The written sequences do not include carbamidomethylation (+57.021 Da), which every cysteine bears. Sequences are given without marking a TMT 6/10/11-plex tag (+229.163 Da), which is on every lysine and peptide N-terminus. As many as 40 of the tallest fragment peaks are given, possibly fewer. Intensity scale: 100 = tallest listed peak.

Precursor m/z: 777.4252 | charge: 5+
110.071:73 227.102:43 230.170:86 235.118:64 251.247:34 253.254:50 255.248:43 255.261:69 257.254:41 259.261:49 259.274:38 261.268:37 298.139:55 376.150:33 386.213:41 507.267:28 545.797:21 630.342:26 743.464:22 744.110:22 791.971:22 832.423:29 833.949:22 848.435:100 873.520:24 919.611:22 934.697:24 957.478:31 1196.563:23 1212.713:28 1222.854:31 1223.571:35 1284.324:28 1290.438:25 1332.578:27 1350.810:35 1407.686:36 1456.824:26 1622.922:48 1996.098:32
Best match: GYPTEAPYDAIHVGAAAPHLPEALVEQLKPGGR (0.90)
Modifications: only the fixed ones | Molecular formula: C171[13C]8H278N44[15N]2O50 | Calculated mass: 3882.0834 Da | Protein match: Protein-L-isoaspartate O-methyltransferase (MGAL_10B071186, A0A8B6E3N1) | Residues the ladder does not order: G1-A6, P7-D9, A10-I11, H12-A17, P18-L20, P21-L24, V25-L28, P30-R33
Ion assignments:
110.071 73 imm(H)
227.102 43 ?
230.170 86 intact tag
235.118 64 ?
251.247 34 ?
253.254 50 ?
255.248 43 ?
255.261 69 ?
257.254 41 ?
259.261 49 ?
259.274 38 ?
261.268 37 ?
298.139 55 internal EAP
376.150 33 internal PYD
386.213 41 y4
507.267 28 ?
545.797 21 ?
630.342 26 b4-H2O
743.464 22 y5
744.110 22 ?
791.971 22 ?
832.423 29 ?
833.949 22 ?
848.435 100 b6
873.520 24 ?
919.611 22 ?
934.697 24 ?
957.478 31 b17++
1196.563 23 ?
1212.713 28 y9
1222.854 31 ?
1223.571 35 b9
1284.324 28 ?
1290.438 25 ?
1332.578 27 ?
1350.810 35 ?
1407.686 36 b11
1456.824 26 ?
1622.922 48 y13
1996.098 32 ?

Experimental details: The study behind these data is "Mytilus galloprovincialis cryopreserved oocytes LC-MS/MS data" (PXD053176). Taxon: Mytilus galloprovincialis. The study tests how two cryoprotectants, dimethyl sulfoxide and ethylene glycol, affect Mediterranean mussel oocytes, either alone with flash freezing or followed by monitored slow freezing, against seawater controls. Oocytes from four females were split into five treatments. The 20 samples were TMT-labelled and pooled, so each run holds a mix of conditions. Sample details: material: oocytes; multiplexed conditions: seawater control, DMSO 1.5 M, ethylene glycol 1.5 M, each cryoprotectant with flash freezing or monitored slow freezing; fraction: 6. The digesting enzyme was trypsin. Source instrument: LTQ Orbitrap Elite.